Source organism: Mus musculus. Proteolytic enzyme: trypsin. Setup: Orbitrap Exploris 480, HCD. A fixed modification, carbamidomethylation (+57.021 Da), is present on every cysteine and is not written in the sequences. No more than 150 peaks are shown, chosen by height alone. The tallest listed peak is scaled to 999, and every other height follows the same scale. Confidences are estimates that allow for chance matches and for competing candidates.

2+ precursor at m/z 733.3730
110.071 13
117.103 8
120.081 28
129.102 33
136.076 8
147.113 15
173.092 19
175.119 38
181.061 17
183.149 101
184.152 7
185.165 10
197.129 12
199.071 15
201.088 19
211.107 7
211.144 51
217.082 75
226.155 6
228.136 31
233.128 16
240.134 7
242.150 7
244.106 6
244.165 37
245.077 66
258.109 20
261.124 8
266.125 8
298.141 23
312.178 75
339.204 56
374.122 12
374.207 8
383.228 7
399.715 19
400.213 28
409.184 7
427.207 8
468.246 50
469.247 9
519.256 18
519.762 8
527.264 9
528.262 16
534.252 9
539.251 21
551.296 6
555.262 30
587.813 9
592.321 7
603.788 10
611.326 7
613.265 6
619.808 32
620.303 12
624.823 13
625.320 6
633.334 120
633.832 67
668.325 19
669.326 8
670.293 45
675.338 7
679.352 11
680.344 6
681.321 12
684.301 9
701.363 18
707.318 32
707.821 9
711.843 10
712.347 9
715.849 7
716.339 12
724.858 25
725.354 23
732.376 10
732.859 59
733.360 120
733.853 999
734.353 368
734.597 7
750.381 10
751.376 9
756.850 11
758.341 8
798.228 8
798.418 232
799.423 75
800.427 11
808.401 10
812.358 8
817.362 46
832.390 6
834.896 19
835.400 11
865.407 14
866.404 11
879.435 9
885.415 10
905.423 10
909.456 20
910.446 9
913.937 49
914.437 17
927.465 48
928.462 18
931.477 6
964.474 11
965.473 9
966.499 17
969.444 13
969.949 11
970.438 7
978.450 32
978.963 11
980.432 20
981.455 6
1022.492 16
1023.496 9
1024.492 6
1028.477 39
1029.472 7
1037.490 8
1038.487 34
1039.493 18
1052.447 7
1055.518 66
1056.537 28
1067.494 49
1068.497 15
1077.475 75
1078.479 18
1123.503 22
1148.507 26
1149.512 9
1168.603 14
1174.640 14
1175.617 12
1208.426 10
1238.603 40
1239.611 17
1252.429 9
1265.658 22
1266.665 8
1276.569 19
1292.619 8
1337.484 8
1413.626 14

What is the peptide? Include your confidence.
AEPIQEPPTCVPK
Confidence: 99%

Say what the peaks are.
129.102,y1-H2O
147.113,y1
173.092,a2
201.088,b2
226.155,y2-H2O
244.165,y2
298.141,b3
339.204,PIQ internal
399.715,y7^2
468.246,EPIQ internal
469.247,EPIQ internal M+1
519.256,y9-H2O^2
519.762,y9-H2O^2 M+1
528.262,y9^2
555.262,PPTCV internal
624.823,y11-NH3^2
625.320,y11-NH3^2 M+1
633.334,y11^2
633.832,y11^2 M+1
668.325,b6
669.326,b6 M+1
701.363,y6
724.858,prec-NH3^2
725.354,prec-NH3^2 M+1
798.418,y7
799.423,y7 M+1
800.427,y7 M+2
909.456,y8-H2O
910.446,y8-NH3
927.465,y8
928.462,y8 M+1
1038.487,y9-NH3
1039.493,y9-NH3 M+1
1055.518,y9
1123.503,b10
1168.603,y10
1265.658,y11
1266.665,y11 M+1

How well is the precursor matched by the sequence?
The theoretical value, m/z 733.3714, yields a relative error of +2.2 ppm.

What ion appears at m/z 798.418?
mz=798.418; ion=y7; description=the last 7 residues (PPTCVPK), charge 1+